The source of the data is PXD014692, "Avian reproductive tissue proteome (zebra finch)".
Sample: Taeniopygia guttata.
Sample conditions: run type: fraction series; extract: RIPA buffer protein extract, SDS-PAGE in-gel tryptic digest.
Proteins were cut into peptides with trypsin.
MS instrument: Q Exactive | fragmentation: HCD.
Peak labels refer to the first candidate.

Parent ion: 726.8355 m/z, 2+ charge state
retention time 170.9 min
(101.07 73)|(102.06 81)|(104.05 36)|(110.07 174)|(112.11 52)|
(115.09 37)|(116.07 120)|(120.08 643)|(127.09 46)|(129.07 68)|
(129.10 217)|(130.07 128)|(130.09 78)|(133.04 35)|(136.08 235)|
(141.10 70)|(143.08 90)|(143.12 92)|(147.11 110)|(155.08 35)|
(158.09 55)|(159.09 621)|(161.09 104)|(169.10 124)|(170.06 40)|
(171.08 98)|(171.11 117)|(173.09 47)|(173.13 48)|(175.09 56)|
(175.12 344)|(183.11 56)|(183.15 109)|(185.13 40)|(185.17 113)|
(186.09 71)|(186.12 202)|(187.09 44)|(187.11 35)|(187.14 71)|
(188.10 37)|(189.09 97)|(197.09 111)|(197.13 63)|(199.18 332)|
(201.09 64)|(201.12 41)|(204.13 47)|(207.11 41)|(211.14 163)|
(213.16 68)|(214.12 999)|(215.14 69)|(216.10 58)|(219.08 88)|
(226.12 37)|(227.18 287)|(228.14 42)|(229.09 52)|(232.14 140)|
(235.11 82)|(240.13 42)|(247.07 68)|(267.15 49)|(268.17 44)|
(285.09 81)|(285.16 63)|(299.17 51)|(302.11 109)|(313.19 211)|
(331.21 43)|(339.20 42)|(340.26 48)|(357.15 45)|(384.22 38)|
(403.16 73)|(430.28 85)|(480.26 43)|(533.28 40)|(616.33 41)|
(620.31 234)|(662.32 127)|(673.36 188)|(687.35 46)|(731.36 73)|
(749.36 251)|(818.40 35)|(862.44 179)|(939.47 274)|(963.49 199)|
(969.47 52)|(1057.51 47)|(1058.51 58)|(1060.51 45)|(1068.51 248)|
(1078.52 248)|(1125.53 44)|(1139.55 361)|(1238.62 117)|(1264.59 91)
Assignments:
175.12 y1 +R
232.14 y2 +G
331.21 y3 +V
533.28 y4 +W[Oxidation]
620.31 y5 +S
749.36 y6 +E
862.44 y7 +L
963.49 y8 +T
1078.52 y9 +D
1264.59 y10 +W
189.09 b2 +ST
158.09 y1-NH3
1060.51 y9-H2O
171.08 b2-H2O
357.15 b3-H2O
161.09 a2
403.16 internal TWD
102.06 immonium E
159.09 immonium W
Likeliest peptide: STWDTLESW[Oxidation]VGR (confidence 0.90)
Modified residues: oxidation on W9 | Molecular formula: C64H93N17O22 | Calculated monoisotopic mass: 1451.6681 Da | Mass error: -8.0 ppm | Explained intensity: 25% | Bond coverage: 10 of 11 | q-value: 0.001 | Protein's organism: Taeniopygia guttata | Measured neutral mass: 1451.656 Da